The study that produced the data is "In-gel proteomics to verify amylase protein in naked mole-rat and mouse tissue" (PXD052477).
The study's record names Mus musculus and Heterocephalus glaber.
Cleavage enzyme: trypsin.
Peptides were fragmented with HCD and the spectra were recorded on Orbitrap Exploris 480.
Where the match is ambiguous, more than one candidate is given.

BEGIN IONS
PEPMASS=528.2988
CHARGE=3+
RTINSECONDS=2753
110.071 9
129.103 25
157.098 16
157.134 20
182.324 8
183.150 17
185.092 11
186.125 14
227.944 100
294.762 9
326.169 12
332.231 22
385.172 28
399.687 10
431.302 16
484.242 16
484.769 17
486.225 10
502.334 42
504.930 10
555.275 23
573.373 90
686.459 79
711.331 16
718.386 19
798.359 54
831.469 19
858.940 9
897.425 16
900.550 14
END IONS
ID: SPAEVAQDVLAAVGKK
Chance of being right: 98%
Could also be: n/a
Modifications: none
Monoisotopic mass: 1581.8726 Da
Precursor mass error: +1.2 ppm
Neutral mass: 1581.875 Da
Order taken from the database: S1-P2, A3-E4, G14-K16
Peaks accounted for:
| m/z | ion |
|---|---|
| 129.10 | y1-H2O |
| 157.10 | a2 |
| 185.09 | b2 |
| 186.13 | int GK |
| 332.23 | y3 |
| 385.17 | b4 |
| 431.30 | y4 |
| 484.24 | b5 |
| 502.33 | y5 |
| 555.28 | b6 |
| 573.37 | y6 |
| 686.46 | y7 |
| 798.36 | b8 |
| 897.43 | b9 |
| 900.55 | y9 |